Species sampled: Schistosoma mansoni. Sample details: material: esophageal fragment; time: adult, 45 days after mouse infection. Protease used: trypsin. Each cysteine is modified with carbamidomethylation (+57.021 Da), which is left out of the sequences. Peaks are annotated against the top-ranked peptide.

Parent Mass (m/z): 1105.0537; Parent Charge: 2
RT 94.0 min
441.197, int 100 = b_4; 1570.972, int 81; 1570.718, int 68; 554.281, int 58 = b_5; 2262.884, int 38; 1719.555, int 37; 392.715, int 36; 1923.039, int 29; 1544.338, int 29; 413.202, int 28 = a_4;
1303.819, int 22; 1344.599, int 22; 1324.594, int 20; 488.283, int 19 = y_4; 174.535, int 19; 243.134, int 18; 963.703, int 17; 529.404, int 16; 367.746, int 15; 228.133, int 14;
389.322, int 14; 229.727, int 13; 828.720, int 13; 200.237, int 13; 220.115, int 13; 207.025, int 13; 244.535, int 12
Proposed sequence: [Gln->pyro-Glu]-QSEIISSLEYQFAELNVQK
Estimated probability: 60%
Observed mass: 2208.093 Da